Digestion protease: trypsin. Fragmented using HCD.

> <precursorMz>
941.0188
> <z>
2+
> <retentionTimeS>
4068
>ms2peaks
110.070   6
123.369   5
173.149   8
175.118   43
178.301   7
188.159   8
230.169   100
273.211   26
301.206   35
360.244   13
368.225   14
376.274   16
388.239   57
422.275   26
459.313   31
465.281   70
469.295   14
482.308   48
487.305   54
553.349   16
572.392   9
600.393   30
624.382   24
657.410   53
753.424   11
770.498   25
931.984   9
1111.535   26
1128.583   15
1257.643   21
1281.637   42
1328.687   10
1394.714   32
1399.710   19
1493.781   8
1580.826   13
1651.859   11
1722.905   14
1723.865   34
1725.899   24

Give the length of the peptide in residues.
17 residues long.

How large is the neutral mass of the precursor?
From (m/z − 1.00728) × 2 we get 1880.023 Da.

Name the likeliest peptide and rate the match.
[TMT6plex]-ASVLGLGDGEEAAPPLR (99%)

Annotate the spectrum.
175.118: y1
230.169: intact tag
273.211: a1
301.206: b1
360.244: a2
368.225: y3-NH3
388.239: b2
459.313: a3
465.281: y4-NH3
469.295: b3-H2O
482.308: y4
487.305: b3
553.349: y5
572.392: a4
600.393: b4
624.382: y6
657.410: b5
753.424: y7
770.498: b6
1111.535: y11
1257.643: b11
1281.637: y13
1328.687: b12
1394.714: y14
1399.710: b13
1493.781: y15
1580.826: y16

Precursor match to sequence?
The calculated m/z is 941.0176, so the error is +1.3 ppm.

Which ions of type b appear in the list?
b1, b2, b3, b4, b5, b6, b11, b12 and b13.

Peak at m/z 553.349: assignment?
At m/z 553.349 the ion is y5, which denotes the last 5 residues (APPLR), charge 1+.

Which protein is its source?
Zinc finger protein 687 (Znf687, Q9D2D7, Mus musculus), residues 1167 to 1183.